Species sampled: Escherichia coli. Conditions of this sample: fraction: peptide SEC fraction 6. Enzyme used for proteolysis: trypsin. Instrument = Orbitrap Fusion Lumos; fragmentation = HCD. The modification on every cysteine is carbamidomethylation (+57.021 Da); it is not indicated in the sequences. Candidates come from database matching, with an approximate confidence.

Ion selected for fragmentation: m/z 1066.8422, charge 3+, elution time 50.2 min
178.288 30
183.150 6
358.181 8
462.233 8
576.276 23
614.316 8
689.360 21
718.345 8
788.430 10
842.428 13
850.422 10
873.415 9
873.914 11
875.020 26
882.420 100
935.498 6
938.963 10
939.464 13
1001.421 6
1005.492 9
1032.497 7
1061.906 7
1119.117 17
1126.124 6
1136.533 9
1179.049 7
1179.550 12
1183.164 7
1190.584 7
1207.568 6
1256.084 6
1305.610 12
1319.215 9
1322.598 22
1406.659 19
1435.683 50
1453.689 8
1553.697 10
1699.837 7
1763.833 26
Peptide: DIKEQEVYMGEIPLM[Oxidation]TDN[Ammonia-loss]GTFVINGTER, probability 70%
Neutral mass: 3197.505 Da
Assignments: [(358.181, "int PLM[Oxidation]"), (462.233, "y4"), (576.276, "y5"), (614.316, "b5"), (689.360, "y6"), (718.345, "b12 2+"), (788.430, "y7"), (842.428, "b7"), (850.422, "y16-CH4SO 2+"), (873.415, "y16-H2O 2+"), (873.914, "y16-NH3 2+"), (882.420, "y16 2+"), (935.498, "y8"), (938.963, "y17 2+"), (939.464, "y17 2+ M+1"), (1005.492, "b8"), (1136.533, "b9"), (1179.049, "y21 2+"), (1179.550, "y21 2+ M+1"), (1190.584, "y11"), (1305.610, "y12"), (1322.598, "b11"), (1406.659, "y13"), (1435.683, "b12"), (1553.697, "y14"), (1699.837, "y16-CH4SO"), (1763.833, "y16")]